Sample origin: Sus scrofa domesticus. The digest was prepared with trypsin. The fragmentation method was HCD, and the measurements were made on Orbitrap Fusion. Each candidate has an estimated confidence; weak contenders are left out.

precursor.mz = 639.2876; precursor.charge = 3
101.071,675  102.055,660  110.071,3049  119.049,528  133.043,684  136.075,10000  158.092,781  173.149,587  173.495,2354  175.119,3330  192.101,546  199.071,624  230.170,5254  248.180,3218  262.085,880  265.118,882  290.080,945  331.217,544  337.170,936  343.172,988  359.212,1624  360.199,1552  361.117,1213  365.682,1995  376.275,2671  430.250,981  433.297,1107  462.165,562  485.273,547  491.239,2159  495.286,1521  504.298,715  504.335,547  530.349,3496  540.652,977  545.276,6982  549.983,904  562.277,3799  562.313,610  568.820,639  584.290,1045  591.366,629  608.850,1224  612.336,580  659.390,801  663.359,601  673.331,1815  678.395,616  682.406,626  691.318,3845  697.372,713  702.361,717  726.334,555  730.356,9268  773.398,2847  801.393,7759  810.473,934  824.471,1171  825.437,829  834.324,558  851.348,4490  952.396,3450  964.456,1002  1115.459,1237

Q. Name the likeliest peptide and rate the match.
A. [TMT6plex]-EADQGAYTC[Carbamidomethyl]EAMNAR
Confidence: very strong
Other contenders: none in contention

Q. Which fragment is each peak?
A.
101.071: Q immonium
102.055: E immonium
133.043: C(cam) immonium
136.075: Y immonium
158.092: y1-NH3
175.119: y1
230.170: intact tag
262.085: internal TC[Carbamidomethyl]
265.118: internal YT
290.080: internal C[Carbamidomethyl]E
331.217: a1
343.172: y3-NH3
359.212: b1
360.199: y3
361.117: internal C[Carbamidomethyl]EA
430.250: b2
462.165: internal TC[Carbamidomethyl]EA
491.239: y4
545.276: b3
562.277: y5
673.331: b4
691.318: y6
702.361: a5
730.356: b5
773.398: a6
801.393: b6
834.324: y7-NH3
851.348: y7
952.396: y8
964.456: b7
1115.459: y9